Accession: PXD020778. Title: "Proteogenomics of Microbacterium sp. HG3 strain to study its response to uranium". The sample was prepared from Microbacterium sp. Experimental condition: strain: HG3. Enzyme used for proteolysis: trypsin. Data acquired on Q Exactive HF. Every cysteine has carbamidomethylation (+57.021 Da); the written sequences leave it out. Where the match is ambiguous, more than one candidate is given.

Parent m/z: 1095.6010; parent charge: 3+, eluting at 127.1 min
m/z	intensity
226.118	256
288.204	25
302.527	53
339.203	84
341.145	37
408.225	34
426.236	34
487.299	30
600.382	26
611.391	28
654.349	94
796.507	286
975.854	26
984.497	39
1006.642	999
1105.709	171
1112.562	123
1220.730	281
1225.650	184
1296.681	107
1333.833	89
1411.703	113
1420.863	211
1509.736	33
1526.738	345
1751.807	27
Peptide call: LDLLREDEGALADDPQLSLDVPIPVLQALR
ID confidence: almost certain
Not ruled out: -
PTMs: none | Calculated mass: 3283.7664 Da | Bonds covered: 16 of 29 | Order not fixed by the main ion series: L1-R5, E6-E8, G9-A10, P15-L17, P22-I23, P24-V25, Q27-A28, L29-R30
Peak labels:
288.204	y2
487.299	y4
600.382	y5
796.507	y7
1006.642	y9
1105.709	y10
1220.730	y11
1333.833	y12
1420.863	y13
611.391	b5
984.497	b8
1112.562	b10
1225.650	b11
1296.681	b12
1411.703	b13
1526.738	b14
226.118	int(PQ)
339.203	int(PQL)
341.145	int(DPQ)
426.236	int(PQLS)
654.349	int(PQLSLD)